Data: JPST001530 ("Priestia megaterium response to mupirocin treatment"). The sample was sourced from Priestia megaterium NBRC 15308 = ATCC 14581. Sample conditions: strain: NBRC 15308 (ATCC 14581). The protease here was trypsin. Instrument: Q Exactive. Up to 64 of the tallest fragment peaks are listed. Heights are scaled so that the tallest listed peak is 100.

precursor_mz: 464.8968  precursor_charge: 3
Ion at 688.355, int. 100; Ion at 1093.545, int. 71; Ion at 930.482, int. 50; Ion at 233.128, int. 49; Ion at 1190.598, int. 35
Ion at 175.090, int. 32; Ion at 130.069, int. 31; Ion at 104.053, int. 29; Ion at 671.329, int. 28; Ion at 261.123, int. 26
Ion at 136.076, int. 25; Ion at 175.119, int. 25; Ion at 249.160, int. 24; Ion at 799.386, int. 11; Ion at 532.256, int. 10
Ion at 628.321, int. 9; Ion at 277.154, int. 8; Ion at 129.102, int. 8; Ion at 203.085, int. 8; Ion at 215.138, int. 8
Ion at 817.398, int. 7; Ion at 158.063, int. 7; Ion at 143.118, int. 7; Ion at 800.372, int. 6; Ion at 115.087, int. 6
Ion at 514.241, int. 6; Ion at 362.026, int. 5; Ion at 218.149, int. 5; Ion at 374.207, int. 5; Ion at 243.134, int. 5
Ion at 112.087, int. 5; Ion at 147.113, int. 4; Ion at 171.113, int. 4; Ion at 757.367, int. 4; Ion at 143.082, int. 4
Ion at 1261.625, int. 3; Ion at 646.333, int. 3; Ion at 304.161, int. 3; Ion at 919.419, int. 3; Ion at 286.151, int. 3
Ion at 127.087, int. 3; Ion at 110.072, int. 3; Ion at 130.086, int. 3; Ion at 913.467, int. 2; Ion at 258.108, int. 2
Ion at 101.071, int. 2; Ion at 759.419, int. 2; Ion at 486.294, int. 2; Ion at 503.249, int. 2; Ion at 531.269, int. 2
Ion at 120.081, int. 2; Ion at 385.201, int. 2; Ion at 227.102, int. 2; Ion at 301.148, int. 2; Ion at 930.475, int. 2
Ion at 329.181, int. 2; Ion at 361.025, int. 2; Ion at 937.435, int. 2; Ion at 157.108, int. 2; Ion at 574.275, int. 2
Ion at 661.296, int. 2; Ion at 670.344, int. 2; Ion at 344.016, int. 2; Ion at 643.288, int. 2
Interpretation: MAPYIEPMRER
How sure: 0.99
Not ruled out: none
Modified residues: none | Formula: C60H97N17O17S2 | Monoisotopic mass: 1391.6690 Da | Error: -0.3 ppm | Share of listed intensity explained: 79% | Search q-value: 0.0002
Peak assignments: 688.355 = y5, 1093.545 = y8, 930.482 = y7, 233.128 = PY-CO internal, 1190.598 = y9, 175.090 = a2, 104.053 = M immonium, 671.329 = y5-NH3, 261.123 = PY internal, 136.076 = Y immonium, 175.119 = y1, 249.160 = YI-CO internal, 799.386 = y6-H2O, 277.154 = YI internal, 203.085 = b2, 215.138 = IE-CO internal, 817.398 = y6, 800.372 = y6-NH3, 514.241 = EPMR internal, 374.207 = PYI internal, 243.134 = IE internal, 112.087 = R-NH3 immonium, 1261.625 = y10, 304.161 = y2, 286.151 = y2-H2O, 503.249 = PYIE internal, 385.201 = PMR internal, 227.102 = EP internal, 157.108 = y1-H2O, 574.275 = y4-NH3, 670.344 = y5-H2O